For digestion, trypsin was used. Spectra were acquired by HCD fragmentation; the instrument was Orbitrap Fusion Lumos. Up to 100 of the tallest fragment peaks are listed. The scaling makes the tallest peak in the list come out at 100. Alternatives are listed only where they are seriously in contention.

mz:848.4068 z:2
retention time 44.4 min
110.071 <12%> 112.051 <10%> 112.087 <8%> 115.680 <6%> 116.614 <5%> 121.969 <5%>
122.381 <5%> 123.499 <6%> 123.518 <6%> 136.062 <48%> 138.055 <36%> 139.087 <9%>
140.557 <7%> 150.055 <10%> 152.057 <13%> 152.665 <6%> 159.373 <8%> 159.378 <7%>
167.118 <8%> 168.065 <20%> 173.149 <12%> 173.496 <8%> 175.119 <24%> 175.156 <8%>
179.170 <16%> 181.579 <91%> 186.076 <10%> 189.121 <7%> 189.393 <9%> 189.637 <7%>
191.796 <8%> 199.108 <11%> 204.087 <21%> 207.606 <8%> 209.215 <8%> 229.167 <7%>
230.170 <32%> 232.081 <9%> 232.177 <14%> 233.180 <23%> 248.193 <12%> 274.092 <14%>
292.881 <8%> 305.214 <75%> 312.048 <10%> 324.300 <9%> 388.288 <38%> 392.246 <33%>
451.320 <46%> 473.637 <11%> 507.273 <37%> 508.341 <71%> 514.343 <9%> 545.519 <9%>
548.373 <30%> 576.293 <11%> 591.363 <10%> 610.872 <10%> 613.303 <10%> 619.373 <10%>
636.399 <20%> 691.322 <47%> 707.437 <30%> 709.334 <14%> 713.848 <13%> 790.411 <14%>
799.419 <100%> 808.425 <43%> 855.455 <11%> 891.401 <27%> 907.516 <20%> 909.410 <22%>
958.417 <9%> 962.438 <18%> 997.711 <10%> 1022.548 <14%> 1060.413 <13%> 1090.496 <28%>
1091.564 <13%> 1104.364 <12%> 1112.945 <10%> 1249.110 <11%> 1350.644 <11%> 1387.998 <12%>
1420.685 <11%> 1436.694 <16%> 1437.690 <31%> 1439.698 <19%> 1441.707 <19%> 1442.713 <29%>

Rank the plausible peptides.
[TMTpro]-SDS[Phospho]DAEAQGK[TMTpro] (99%)

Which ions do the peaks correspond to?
[(305.21, "tag ion"), (392.25, "b1"), (451.32, "y1"), (507.27, "b2"), (508.34, "y2"), (576.29, "b3-98"), (619.37, "y3-17"), (636.40, "y3"), (691.32, "b4-98"), (707.44, "y4"), (799.42, "precursor-98^2"), (891.40, "b6-98"), (907.52, "y6"), (962.44, "b7-98"), (1022.55, "y7"), (1060.41, "b7"), (1090.50, "b8-98"), (1091.56, "y8-98")]

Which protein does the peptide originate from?
5'-AMP-activated protein kinase catalytic subunit alpha-1 (PRKAA1, Q13131), residues 506 to 515.

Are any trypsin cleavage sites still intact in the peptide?
None.

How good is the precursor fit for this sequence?
The theoretical value, m/z 848.4078, yields a relative error of -1.1 ppm.

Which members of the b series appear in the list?
b1, b2 and b7.